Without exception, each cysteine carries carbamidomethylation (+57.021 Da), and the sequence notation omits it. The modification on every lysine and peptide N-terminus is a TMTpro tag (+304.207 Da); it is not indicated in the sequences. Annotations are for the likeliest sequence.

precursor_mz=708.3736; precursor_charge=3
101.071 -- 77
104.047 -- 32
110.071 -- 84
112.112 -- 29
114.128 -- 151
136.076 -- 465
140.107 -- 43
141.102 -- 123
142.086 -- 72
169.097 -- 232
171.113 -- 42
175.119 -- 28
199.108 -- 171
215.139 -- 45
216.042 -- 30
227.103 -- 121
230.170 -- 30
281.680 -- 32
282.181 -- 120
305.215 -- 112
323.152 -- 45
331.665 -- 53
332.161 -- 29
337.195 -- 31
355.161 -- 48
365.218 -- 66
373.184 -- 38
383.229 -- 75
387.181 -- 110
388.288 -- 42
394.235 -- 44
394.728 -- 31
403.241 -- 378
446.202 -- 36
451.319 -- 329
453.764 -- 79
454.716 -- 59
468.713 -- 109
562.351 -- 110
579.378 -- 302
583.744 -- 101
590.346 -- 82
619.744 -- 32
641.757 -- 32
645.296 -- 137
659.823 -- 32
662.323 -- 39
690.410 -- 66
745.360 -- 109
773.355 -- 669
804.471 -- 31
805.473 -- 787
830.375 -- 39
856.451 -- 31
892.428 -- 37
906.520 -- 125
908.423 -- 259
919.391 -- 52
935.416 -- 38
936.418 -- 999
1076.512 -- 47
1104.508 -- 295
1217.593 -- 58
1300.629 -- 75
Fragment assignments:
451.32 y1 +K
579.38 y2 +Q
805.47 y4 +PE
403.24 y4^2
906.52 y5 +T
453.76 y5^2
645.30 b2 +PY[Phospho]
773.36 b3 +Q
936.42 b4 +Y
1104.51 b6 +PA
1217.59 b7 +L
562.35 y2-17
281.68 y2-17^2
690.41 y3-18
394.24 y4-18^2
394.73 y4-17^2
919.39 b4-17
1300.63 b8-18
745.36 a3
908.42 a4
1076.51 a6
141.10 PA-28 internal
169.10 PA internal
171.11 TP-28 internal
199.11 TP internal
215.14 LT internal
227.10 PE internal
282.18 PAL internal
332.16 YPA internal
355.16 PEQ internal
383.23 PALT internal
101.07 imm(Q)
136.08 imm(Y)
216.04 imm(Y(ph))
305.22 whole tag
Matches: {"PY[Phospho]QYPALTPEQK": "confident, 99%"}
Calculated monoisotopic mass: 2122.0997 Da
Precursor mass error: -0.3 ppm
From protein: Fructose-bisphosphate aldolase A (ALDOA, P04075)
Organism: Homo sapiens
Precursor neutral mass: 2122.099 Da
Residues whose order the peaks leave open: P1-Y2, P5-A6, P9-E10

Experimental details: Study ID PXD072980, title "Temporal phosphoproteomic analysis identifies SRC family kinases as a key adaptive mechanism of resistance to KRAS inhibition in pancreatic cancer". The material is from Homo sapiens. Recorded for this sample: strain: Panc 04.03; material: pancreatic cancer cells. The protein sample was treated with trypsin for digestion. Fragmentation was carried out by HCD, with Orbitrap Exploris 480 as the instrument.